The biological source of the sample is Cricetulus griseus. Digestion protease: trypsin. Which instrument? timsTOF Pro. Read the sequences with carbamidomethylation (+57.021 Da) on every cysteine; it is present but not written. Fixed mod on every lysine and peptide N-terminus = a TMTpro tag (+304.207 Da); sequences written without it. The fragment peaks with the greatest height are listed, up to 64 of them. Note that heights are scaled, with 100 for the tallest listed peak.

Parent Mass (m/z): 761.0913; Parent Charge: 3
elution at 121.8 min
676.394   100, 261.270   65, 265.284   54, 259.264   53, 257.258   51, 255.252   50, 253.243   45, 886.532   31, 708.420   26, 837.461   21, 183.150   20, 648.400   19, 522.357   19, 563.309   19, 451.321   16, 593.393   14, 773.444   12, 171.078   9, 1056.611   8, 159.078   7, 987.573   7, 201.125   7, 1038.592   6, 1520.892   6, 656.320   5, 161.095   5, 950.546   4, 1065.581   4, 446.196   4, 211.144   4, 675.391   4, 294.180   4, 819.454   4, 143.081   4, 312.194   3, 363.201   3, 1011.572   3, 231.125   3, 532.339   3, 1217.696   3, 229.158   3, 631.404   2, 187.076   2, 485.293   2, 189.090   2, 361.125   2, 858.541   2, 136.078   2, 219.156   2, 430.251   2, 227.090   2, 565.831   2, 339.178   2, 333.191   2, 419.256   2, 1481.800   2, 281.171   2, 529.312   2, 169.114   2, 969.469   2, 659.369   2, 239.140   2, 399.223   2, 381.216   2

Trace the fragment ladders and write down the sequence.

With a charge of 3+, the precursor at m/z 761.0913 amounts to 2280.252 Da as a neutral molecule.

Beginning at water plus a proton (19.018), read the y ions from the C-terminus:
y1 451.321: +432.303 = K(+304.21)
y2 522.357: +71.036 = A
y3 593.393: +71.036 = A
y4 708.420: +115.027 = D
y5 837.461: +129.041 = E
y6 950.546: +113.085 = L/I
y7 1065.581: +115.035 = D
Step from the last y ion to MH+: 1215.68 = a stretch that the mass alone does not identify

b ions read from the N-terminal end; the starting point is a proton (1.007):
b1 419.256: +418.249 = N with the terminal +304.21
b3 563.309: +144.053 = a mass that would fit G + S
b4 676.394: +113.085 = L/I
b5 773.444: +97.050 = P
b6 886.532: +113.088 = L/I
b7 987.573: +101.041 = T

Between the cleavages of b 987.573 and y 1065.581, by the precursor mass: 229.11 = a mass that would fit Q + T

These steps get as far as N[144.053]LPLT[229.11]DLEDAAK, leaving the gaps open. L = Leu or Ile.

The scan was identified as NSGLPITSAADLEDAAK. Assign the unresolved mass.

The gap of 144.053 is SG, calculated 144.053.
The gap of 229.11 is SAA, calculated 229.106.
The whole peptide comes to 2280.246 Da, against 2280.252 measured.

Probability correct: 99%
Fragment matches: y1 +K 451.321, y2 +A 522.357, y3 +A 593.393, y4 +D 708.420, y5 +E 837.461, y6 +L 950.546, y7 +D 1065.581, b1 +N 419.256, b3 +SG 563.309, b4 +L 676.394, b5 +P 773.444, b6 +I 886.532, b7 +T 987.573, y5-H2O 819.454, b4-NH3 659.369, a4 648.400, a6 858.541, int. PIT-H2O 294.180, int. PIT 312.194, int. PITS 399.223